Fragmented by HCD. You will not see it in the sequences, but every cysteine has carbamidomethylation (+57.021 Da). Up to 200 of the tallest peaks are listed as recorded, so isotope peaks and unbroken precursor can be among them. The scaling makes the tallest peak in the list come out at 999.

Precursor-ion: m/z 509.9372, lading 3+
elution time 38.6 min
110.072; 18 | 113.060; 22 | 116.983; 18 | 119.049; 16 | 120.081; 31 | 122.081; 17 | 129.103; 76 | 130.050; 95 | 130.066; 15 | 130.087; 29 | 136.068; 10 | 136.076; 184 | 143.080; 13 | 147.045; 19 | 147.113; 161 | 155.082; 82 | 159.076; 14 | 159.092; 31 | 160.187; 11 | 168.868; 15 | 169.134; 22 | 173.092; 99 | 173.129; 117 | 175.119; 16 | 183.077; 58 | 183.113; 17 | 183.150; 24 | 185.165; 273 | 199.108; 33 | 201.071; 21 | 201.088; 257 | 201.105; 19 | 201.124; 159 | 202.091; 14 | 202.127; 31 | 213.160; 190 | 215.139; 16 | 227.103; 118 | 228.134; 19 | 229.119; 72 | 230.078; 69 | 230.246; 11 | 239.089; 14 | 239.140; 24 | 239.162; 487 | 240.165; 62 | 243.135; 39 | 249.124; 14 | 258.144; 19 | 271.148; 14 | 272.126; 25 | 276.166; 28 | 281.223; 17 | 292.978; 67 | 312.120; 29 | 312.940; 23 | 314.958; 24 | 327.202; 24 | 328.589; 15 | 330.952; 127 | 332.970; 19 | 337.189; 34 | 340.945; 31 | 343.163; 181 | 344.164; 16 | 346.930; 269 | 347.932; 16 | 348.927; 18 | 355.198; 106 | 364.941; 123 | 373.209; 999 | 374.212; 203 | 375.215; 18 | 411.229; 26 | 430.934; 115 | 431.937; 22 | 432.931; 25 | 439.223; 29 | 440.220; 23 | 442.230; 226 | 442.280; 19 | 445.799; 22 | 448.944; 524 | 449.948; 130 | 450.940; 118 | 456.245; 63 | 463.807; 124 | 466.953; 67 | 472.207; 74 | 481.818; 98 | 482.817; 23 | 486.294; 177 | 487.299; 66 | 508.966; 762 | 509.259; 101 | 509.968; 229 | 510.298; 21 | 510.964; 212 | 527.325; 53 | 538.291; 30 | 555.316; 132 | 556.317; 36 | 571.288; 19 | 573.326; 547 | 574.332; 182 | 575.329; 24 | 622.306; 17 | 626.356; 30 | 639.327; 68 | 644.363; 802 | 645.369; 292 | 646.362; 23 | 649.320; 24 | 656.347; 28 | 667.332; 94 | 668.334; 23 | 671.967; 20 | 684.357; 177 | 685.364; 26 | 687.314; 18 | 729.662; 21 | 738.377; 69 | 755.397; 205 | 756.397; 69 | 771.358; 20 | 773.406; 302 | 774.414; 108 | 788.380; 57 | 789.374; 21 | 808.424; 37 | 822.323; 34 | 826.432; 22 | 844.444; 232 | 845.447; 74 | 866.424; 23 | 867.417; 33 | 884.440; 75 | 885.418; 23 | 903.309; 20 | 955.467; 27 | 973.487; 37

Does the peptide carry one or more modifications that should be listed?
None.

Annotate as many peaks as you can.
y(3) 373.209 | y(6) 644.363 | y(5) 573.326 | y(7) 773.406 | y(6)+i 645.369 | a(2) 185.165 | EA internal 201.088 | y(8) 844.444 | b(4) 442.230 | b(7) 755.397 | y(3)+i 374.212 | b(2) 213.160 | y(5)+i 574.332 | LND internal 343.163 | y(4) 486.294 | b(6) 684.357 | y(1) 147.113 | SL internal 201.124 | b(5) 555.316 | PE internal 227.103 | SL-28 internal 173.129 | y(7)+i 774.414 | y(3)-18 355.198 | EA-28 internal 173.092 | b(6)-17 667.332 | y(1)-18 129.103 | b(8) 884.440 | y(8)+i 845.447 | NDLE internal 472.207 | DL internal 229.119 | ND internal 230.078 | b(7)+i 756.397 | y(4)+i 487.299 | LNDL internal 456.245 | EA-18 internal 183.077 | LE internal 243.135 | y(9) 973.487 | b(5)+i 556.317 | PE-28 internal 199.108 | b(8)-17 867.417 | SL internal+i 202.127 | b(5)-17 538.291 | y(6)-18 626.356 | y(1)-17 130.087 | b(9) 955.467 | b(6)+i 685.364 | AEA internal 272.126 | y(12)-18^2 649.320 | b(3) 327.202 | b(8)-18 866.424 | b(6)-17+i 668.334 | y(8)-18 826.432 | y(2)-18 258.144 | LN internal 228.134 | y(3)+2i 375.215 | SL-18 internal 183.113 | LND internal+i 344.164 | LE-28 internal 215.139 | EA internal+i 202.091 | AS internal 159.076

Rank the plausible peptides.
VLNDLEAEASLPEK (prob. 99%)

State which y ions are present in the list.
y1, y3, y4, y5, y6, y7, y8 and y9.